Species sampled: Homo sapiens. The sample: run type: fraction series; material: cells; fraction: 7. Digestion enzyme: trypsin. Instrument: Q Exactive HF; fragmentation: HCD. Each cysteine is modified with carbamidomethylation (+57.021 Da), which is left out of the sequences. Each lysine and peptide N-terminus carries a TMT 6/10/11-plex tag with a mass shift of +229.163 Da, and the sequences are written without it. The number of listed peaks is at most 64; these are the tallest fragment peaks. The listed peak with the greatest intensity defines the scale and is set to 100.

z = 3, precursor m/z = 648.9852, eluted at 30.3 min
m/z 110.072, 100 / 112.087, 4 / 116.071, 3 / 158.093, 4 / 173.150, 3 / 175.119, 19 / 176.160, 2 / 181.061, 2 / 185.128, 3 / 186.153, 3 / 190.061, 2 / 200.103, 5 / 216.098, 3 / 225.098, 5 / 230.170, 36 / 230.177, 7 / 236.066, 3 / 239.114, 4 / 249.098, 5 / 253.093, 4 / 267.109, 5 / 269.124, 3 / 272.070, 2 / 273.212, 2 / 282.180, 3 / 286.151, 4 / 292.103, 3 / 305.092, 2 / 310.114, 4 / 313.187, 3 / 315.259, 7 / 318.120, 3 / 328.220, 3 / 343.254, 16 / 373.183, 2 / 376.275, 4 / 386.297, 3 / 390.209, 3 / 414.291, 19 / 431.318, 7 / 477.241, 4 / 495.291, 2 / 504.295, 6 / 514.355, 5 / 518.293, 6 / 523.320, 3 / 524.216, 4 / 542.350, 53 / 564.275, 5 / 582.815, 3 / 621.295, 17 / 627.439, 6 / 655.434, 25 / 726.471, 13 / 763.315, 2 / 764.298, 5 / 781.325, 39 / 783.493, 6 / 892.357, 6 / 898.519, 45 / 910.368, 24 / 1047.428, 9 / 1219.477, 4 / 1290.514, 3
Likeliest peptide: LAQLAGDHECGSSSQR (0.99)
Modified residues: only the fixed ones; Formula: C75[13C]4H130N25[15N]O29S; Calculated monoisotopic mass: 1943.9322 Da; Precursor error: +0.8 ppm; Intensity explained: 89%; Backbone bonds with an ion: 14 of 15; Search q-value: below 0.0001; Protein match: Inner nuclear membrane protein Man1 (LEMD3, Q9Y2U8); Protein positions: 538-553; Taxon: Homo sapiens
Annotation: 110.072 -> imm(H), 542.350 -> b3+, 898.519 -> b7+, 781.325 -> y7+, 230.170 -> tag ion, 655.434 -> b4+, 910.368 -> y8+, 414.291 -> b2+, 175.119 -> y1+, 621.295 -> y6+, 343.254 -> b1+, 726.471 -> b5+, 1047.428 -> y9+, 315.259 -> a1+, 892.357 -> y8-H2O+, 627.439 -> a4+, 783.493 -> b6+, 518.293 -> b8++, 514.355 -> a3+, 267.109 -> int(HE), 564.275 -> y5+, 200.103 -> int(AQ), 764.298 -> y7-NH3+, 225.098 -> int(DH-CO), 249.098 -> int(HE-H2O), 286.151 -> y2-NH3+, 253.093 -> int(DH), 477.241 -> y4+, 524.216 -> y9++, 158.093 -> y1-NH3+, 310.114 -> int(GDH), 112.087 -> imm(R-NH3), 239.114 -> int(HE-CO), 1219.477 -> y11+, 386.297 -> a2+, 390.209 -> y3+, 216.098 -> int(SQ), 313.187 -> int(AQL), 185.128 -> int(LA), 1290.514 -> y12+, 582.815 -> b9++, 373.183 -> y3-NH3+, 763.315 -> y7-H2O+, 305.092 -> int(CGS)